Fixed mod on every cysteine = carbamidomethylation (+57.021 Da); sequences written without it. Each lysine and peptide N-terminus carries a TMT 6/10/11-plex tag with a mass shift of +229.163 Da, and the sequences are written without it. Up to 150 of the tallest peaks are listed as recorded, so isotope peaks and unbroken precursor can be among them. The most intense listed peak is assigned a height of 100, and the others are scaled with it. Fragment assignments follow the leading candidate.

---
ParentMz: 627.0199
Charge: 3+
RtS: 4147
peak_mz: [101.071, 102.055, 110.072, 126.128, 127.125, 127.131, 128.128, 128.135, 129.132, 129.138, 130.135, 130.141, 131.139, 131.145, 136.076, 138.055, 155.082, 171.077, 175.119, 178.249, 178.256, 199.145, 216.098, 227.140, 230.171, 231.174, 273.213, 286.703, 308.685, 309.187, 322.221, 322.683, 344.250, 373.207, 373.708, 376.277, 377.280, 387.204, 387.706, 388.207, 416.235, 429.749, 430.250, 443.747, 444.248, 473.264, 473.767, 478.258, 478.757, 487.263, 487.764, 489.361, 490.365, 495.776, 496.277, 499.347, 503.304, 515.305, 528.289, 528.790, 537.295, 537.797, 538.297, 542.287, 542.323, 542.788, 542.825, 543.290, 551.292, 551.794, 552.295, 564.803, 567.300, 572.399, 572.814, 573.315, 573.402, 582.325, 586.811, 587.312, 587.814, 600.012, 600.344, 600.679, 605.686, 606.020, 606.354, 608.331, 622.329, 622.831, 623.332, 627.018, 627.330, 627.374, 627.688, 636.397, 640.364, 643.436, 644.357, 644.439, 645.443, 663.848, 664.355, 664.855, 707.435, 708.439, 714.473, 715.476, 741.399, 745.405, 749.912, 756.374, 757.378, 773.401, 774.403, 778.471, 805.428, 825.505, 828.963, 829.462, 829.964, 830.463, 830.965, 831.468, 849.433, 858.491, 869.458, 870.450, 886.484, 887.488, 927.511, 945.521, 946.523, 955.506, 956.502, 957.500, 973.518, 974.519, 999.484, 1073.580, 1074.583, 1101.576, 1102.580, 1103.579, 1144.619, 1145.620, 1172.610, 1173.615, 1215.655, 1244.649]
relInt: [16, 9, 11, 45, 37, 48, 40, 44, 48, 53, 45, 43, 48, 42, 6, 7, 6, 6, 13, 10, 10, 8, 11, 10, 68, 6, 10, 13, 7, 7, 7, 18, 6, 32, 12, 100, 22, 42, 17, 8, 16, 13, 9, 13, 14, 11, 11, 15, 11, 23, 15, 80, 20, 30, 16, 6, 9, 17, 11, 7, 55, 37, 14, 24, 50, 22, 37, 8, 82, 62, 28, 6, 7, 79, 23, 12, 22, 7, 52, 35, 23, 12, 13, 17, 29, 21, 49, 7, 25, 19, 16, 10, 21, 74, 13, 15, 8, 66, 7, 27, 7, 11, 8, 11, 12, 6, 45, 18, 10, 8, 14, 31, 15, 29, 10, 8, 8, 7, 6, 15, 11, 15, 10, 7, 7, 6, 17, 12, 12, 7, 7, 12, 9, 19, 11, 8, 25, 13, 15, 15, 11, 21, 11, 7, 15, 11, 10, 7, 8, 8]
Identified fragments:
376.277: y1 +K
489.361: y2 +L
636.397: y3 +M[Oxidation]
707.435: y4 +A
778.471: y5 +A
644.357: b3 +REE
322.683: b3++
773.401: b4 +E
387.204: b4++
886.484: b5 +L
443.747: b5++
973.518: b6 +S
487.263: b6++
1101.576: b7 +Q
551.292: b7++
1172.610: b8 +A
586.811: b8++
622.329: b9++ +A
572.399: y3-CH4SO
643.436: y4-CH4SO
714.473: y5-CH4SO
756.374: b4-NH3
869.458: b5-NH3
955.506: b6-H2O
478.258: b6-H2O++
542.287: b7-H2O++
745.405: a4
858.491: a5
945.521: a6
1073.580: a7
1144.619: a8
605.686: precursor-CH4SO+++
627.018: precursor+++
101.071: imm. Q
102.055: imm. E
230.171: tag ion
126.128: reporter ion
127.125: reporter ion
127.131: reporter ion
128.128: reporter ion
128.135: reporter ion
129.132: reporter ion
129.138: reporter ion
130.135: reporter ion
130.141: reporter ion
131.139: reporter ion
131.145: reporter ion
231.174: tag ion M+1
377.280: y1 M+1
387.706: b4++ M+1
388.207: b4++ M+2
444.248: b5++ M+1
478.757: b6-H2O++ M+1
487.764: b6++ M+1
490.365: y2 M+1
542.788: b7-H2O++ M+1
543.290: b7-H2O++ M+2
551.794: b7++ M+1
552.295: b7++ M+2
573.402: y3-CH4SO M+1
587.312: b8++ M+1
587.814: b8++ M+2
606.020: precursor-CH4SO+++ M+1
622.831: b9++ M+1
623.332: b9++ M+2
644.439: y4-CH4SO M+1
645.443: y4-CH4SO M+2
708.439: y4 M+1
715.476: y5-CH4SO M+1
757.378: b4-NH3 M+1
774.403: b4 M+1
887.488: b5 M+1
946.523: a6 M+1
956.502: b6-H2O M+1
957.500: b6-H2O M+2
974.519: b6 M+1
1074.583: a7 M+1
1102.580: b7 M+1
1103.579: b7 M+2
1145.620: a8 M+1
1173.615: b8 M+1
Possible sequences:
1) REEELSQAAM[Oxidation]LK [0.99]
Mass error: +4.9 ppm | Bonds covered: 9 of 11 | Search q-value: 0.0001 | Protein: Phenylalanine--tRNA ligase alpha subunit (pheS, B8G0L8) | Position in protein: 75-86 | Neutral mass: 1878.038 Da | Order taken from the database: R1-E3

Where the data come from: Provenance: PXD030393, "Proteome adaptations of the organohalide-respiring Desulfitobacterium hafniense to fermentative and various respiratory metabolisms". The biological source of the sample is Desulfitobacterium hafniense DCB-2. Sample conditions: strain: DCB-2; material: cells; extract: OFF-Gel peptide fraction; fraction: 01. The peptides come from proteins digested with trypsin. Peptides were fragmented with HCD and the spectra were recorded on Orbitrap Fusion Lumos.